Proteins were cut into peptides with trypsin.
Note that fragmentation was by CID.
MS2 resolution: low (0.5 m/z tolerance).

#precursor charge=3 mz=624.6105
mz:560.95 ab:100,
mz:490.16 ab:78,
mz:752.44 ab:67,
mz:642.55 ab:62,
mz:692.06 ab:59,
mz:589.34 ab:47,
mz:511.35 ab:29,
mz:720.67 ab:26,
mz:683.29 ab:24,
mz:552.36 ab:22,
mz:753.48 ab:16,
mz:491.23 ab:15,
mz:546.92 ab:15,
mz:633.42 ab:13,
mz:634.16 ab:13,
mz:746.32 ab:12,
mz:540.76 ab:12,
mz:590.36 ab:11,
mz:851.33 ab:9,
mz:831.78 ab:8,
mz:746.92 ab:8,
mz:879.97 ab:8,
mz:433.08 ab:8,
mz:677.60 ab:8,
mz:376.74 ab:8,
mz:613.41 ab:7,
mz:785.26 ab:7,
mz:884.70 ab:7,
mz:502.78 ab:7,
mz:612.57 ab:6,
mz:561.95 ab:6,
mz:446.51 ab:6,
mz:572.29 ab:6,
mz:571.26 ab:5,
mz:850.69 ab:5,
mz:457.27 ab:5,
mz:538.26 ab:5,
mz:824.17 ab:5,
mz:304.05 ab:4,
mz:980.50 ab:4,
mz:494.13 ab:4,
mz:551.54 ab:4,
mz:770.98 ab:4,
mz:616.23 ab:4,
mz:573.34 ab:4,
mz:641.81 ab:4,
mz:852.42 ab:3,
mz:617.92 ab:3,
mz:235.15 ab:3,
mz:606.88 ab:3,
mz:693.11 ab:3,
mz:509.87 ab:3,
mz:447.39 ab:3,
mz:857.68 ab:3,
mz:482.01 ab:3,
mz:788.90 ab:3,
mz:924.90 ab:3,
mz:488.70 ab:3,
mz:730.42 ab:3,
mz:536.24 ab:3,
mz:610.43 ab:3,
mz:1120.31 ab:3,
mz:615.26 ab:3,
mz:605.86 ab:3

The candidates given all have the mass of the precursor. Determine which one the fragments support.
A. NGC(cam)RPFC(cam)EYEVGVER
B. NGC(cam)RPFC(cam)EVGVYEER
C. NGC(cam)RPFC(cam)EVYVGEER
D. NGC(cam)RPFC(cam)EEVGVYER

The answer is C. Matched b and y ion counts: 10 for A, 17 for B, 19 for C and 10 for D.

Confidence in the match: secure
Peak assignments: 560.95 -> b9++, 490.16 -> y4, 752.44 -> y6, 642.55 -> b10++, 692.06 -> b11++, 589.34 -> y5, 511.35 -> b8++, 720.67 -> b12++, 683.29 -> b11-NH3++ or b11-H2O++, 753.48 -> y6 13C, 491.23 -> y4 13C, 633.42 -> b10-H2O++, 590.36 -> y5 13C, 851.33 -> y7, 433.08 -> y3, 980.50 -> y8, 770.98 -> y12++, 852.42 -> y7 13C, 1120.31 -> b9